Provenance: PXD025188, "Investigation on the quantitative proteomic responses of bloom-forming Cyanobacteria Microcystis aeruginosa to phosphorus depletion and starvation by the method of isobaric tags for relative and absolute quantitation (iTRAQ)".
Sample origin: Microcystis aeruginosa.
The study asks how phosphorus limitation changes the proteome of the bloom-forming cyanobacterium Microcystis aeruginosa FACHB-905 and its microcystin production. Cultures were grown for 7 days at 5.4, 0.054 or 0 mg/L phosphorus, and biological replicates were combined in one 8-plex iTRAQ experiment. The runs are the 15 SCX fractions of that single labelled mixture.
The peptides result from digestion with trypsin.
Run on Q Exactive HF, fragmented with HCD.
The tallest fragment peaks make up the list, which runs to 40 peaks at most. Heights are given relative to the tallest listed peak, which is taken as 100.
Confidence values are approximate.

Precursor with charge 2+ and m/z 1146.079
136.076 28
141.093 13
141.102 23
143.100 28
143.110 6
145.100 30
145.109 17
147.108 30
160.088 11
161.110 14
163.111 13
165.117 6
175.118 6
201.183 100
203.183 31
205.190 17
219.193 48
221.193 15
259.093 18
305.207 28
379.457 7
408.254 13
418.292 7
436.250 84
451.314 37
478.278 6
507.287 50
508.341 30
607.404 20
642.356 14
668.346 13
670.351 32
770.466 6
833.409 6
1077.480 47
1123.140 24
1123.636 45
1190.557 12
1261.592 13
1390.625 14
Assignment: [+304.2054]-MAYYEDLAEMYVGK[+304.2054] (prob. 99%)
Modified residues: an iTRAQ 8-plex tag on the N-terminus and an iTRAQ 8-plex tag on K14 | Explained intensity: 42% | Bonds covered: 12 of 13 | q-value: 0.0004 | From protein: Geranylgeranyl reductase (chlP, B0JWT7) | Residues: 188-201 | Organism: Microcystis aeruginosa | Order not fixed by the main ion series: E5-D6
Ions assigned:
136.076 → immonium Y
408.254 → a1
436.250 → b1
451.314 → y1
507.287 → b2
508.341 → y2
607.404 → y3
642.356 → a3
670.351 → b3
770.466 → y4
833.409 → b4
1077.480 → b6
1190.557 → b7
1261.592 → b8
1390.625 → b9